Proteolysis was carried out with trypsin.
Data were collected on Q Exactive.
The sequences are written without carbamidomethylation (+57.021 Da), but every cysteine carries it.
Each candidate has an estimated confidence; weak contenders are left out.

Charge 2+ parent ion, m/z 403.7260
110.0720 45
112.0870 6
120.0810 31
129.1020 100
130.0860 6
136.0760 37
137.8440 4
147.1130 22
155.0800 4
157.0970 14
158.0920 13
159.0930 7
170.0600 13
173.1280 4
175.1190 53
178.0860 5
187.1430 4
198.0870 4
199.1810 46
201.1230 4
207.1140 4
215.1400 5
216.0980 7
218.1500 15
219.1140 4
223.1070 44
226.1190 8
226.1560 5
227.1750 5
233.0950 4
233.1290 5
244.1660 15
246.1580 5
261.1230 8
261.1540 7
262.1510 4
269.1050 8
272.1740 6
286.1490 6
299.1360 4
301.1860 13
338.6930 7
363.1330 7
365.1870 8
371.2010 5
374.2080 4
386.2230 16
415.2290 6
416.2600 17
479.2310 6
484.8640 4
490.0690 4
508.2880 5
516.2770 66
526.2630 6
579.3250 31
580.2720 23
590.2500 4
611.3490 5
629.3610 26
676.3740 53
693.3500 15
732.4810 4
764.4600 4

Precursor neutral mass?
Neutral mass = 2 × (m/z − 1.00728) = 805.437 Da.

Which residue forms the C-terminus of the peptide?
Lysine [K].

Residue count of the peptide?
It has 7 residues.

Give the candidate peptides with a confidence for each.
ILTNM(+15.99)AK
Certainty: 0.99

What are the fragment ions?
129.10 y1-H2O, 130.09 y1-NH3, 147.11 y1, 199.18 a2, 201.12 y2-NH3, 218.15 y2, 227.18 b2, 301.19 y3-CH4SO, 365.19 y3, 415.23 y4-CH4SO, 479.23 y4, 516.28 y5-CH4SO, 580.27 y5, 629.36 y6-CH4SO, 693.35 y6

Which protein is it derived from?
Mitochondrial carrier protein (NCU03561, Q1K4V9), residues 256 to 262.

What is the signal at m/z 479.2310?
Peak at m/z 479.2310, assigned y4: the last 4 residues (NMAK), charge 1+.